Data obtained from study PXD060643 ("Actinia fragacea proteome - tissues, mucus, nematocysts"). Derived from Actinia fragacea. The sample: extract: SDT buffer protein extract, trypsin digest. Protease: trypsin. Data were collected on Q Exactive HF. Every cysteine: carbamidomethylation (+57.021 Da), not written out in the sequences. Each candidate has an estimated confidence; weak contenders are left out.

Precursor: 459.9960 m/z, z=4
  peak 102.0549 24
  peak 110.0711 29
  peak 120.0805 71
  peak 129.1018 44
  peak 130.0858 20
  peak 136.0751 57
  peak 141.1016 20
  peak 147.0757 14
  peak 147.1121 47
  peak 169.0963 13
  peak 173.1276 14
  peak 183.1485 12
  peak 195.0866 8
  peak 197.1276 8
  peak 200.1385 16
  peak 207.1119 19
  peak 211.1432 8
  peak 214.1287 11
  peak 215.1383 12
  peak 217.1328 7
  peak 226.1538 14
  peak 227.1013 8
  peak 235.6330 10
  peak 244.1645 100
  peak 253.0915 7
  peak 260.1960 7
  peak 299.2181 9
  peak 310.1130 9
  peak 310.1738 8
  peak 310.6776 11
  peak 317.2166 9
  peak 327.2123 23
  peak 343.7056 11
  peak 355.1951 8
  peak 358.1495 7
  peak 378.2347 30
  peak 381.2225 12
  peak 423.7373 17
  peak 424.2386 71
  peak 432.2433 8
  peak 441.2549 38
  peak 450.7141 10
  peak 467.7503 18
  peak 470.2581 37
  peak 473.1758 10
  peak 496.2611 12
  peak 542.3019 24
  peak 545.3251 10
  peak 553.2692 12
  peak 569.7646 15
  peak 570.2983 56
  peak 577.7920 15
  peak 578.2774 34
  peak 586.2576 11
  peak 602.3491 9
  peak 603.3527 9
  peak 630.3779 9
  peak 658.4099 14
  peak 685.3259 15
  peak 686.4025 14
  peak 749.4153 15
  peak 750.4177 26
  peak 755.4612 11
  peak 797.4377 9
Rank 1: RGLNELYGHDLVPEPK
How sure: 0.99
Could also be: none close
PTMs: none
Theoretical neutral mass: 1835.9530 Da
Error: +1.0 ppm
Share of listed intensity explained: 57%
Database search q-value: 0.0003
Protein match: Cytochrome c oxidase subunit 5A, mitochondrial (LOC116286447, A0A6P8GZ86)
Position in protein: 59-74
Order taken from the database: R1-G2, L11-V12, P13-E14
Ions assigned:
102.0549	immonium E
110.0711	immonium H
129.1018	y1-H2O
130.0858	y1-NH3
136.0751	immonium Y
147.1121	y1
195.0866	int. GH
197.1276	int. VP
214.1287	b2
226.1538	y2-H2O
227.1013	int. PE
235.6330	y4++
244.1645	y2
253.0915	int. HD
299.2181	a3
310.1130	int. GHD
327.2123	b3
355.1951	y3-H2O
358.1495	int. YGH
441.2549	b4
467.7503	y8++
470.2581	y4
473.1758	int. YGHD
496.2611	y9++
542.3019	a5
553.2692	b5-NH3
569.7646	b10-NH3++
570.2983	b5
577.7920	y10++
578.2774	b10++
797.4377	y7